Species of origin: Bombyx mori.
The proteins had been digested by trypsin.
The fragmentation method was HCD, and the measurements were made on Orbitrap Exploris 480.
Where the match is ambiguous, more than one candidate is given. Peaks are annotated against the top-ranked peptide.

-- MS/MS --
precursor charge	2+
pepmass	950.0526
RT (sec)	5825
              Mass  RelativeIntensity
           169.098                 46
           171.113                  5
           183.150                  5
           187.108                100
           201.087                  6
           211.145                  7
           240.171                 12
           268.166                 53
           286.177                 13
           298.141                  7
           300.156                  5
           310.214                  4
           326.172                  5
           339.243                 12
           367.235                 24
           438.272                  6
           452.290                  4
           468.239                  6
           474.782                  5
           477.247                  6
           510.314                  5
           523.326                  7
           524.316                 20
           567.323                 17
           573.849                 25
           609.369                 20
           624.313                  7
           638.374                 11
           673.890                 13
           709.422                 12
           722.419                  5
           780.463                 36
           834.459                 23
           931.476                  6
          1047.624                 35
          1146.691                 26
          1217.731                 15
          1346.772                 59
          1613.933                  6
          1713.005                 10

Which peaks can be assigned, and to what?
y2-H2O 169.10 | VA internal 171.11 | PL-CO internal 183.15 | y2 187.11 | AE internal 201.09 | PL internal 211.15 | y3-H2O 268.17 | y3 286.18 | AEP internal 298.14 | VAE internal 300.16 | PLV internal 310.21 | y4-H2O 367.24 | PAVVA internal 438.27 | PLVAA internal 452.29 | b10 2+ 474.78 | PLVAAA internal 523.33 | b11 2+ 524.32 | b12 2+ 573.85 | b13 2+ 609.37 | b14 2+ 673.89 | b7 709.42 | b15 2+ 722.42 | b8 780.46 | b11 1047.62 | b12 1146.69 | b13 1217.73 | b14 1346.77 | b17 1613.93 | b18 1713.01

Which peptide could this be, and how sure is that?
KEPLVAAAPAVVAEPAVVPA
Confidence: 99%

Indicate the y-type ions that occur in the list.
y2 and y3.

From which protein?
Putative cuticle protein (BmorCPR68, C0H6R0), residues 107 to 126 (not unique: other genes encoding it, 1).

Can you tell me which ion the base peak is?
The annotation at m/z 187.108 is y2, which stands for the last 2 residues (PA), charge 1+.